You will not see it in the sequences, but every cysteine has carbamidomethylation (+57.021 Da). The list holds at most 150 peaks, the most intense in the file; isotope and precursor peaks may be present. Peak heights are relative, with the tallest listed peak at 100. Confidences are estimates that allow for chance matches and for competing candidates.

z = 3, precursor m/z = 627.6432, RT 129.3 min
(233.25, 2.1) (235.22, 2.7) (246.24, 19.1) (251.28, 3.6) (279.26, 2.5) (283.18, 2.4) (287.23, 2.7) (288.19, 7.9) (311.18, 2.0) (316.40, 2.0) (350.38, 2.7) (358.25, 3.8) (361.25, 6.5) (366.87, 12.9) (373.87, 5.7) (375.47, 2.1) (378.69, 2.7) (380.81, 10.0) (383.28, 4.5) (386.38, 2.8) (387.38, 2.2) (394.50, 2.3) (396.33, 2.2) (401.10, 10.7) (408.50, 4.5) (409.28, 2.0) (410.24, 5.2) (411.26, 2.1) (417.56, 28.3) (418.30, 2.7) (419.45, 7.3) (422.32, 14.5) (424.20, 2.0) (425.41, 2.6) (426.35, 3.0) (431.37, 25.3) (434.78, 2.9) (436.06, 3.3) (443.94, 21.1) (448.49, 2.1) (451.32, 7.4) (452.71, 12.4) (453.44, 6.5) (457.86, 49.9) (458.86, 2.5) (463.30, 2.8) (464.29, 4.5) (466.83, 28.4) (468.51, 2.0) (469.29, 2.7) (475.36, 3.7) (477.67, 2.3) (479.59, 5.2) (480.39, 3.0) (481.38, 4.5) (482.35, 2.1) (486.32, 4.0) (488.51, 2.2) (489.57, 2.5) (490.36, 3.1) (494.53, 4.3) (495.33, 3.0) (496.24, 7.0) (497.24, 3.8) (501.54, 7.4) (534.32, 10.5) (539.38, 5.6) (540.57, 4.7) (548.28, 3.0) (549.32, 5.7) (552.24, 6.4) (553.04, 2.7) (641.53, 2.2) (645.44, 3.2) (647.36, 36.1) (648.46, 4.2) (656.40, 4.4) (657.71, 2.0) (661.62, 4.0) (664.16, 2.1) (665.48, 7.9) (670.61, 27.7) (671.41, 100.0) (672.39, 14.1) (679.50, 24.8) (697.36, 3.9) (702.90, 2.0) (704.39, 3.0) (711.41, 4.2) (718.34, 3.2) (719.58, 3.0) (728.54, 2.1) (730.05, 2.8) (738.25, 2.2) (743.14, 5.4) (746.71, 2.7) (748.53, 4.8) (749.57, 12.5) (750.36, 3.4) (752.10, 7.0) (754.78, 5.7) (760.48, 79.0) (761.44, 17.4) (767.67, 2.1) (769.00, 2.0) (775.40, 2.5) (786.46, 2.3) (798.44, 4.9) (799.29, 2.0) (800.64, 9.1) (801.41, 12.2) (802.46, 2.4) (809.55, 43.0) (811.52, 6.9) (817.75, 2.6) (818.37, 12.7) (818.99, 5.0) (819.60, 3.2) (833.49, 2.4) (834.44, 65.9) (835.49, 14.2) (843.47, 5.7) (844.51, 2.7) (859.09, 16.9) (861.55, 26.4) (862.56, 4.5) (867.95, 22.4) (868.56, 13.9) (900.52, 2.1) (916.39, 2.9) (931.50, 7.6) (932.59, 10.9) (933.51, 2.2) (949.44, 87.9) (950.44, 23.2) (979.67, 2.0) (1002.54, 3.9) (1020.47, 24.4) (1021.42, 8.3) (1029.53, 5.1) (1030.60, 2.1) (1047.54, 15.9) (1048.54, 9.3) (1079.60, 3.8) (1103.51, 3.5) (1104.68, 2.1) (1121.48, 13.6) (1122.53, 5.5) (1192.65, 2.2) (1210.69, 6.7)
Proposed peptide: DFRDILTADYFYDVK, confident
Mods: none
Elemental formula: C88H125N19O27
Error: +4.5 ppm
Explained intensity: 63%
Cleavages seen: 11 of 14
Protein's organism: Bdellovibrio bacteriovorus
Ions assigned: 246.24 (y2+) | 361.25 (y3+) | 380.81 (b6++) | 422.32 (b7-H2O++) | 431.37 (b7++) | 457.86 (b8-H2O++) | 466.83 (b8++) | 534.32 (b4+) | 647.36 (b5+) | 648.46 (b5+ iso1) | 670.61 (b11-H2O++) | 671.41 (y5+) | 672.39 (y5+ iso1) | 679.50 (b11++) | 760.48 (b6+) | 761.44 (b6+ iso1) | 809.55 (b13-H2O++ or y13++) | 818.37 (b13++) | 834.44 (y6+) | 835.49 (y6+ iso1) | 859.09 (b14-H2O++) | 861.55 (b7+) | 862.56 (b7+ iso1) | 867.95 (b14++) | 932.59 (b8+) | 933.51 (b8+ iso1) | 949.44 (y7+) | 950.44 (y7+ iso1) | 1020.47 (y8+) | 1021.42 (y8+ iso1) | 1047.54 (b9+) | 1048.54 (b9+ iso1) | 1121.48 (y9+) | 1122.53 (y9+ iso1) | 1210.69 (b10+)

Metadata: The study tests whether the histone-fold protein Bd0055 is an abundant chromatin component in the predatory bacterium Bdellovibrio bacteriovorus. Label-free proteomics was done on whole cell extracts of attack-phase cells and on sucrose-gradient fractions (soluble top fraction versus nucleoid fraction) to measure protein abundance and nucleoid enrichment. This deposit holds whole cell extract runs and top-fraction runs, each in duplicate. Conditions of this sample: organism: Bdellovibrio bacteriovorus; material: cells; extract: sucrose gradient top fraction (soluble cytosolic proteins); method: LTQ Orbitrap Velos, CID, 120 min stepped gradient. Proteolytic enzyme: trypsin. Fragmentation was carried out by CID. Expect fragment mass errors of up to 0.5 m/z.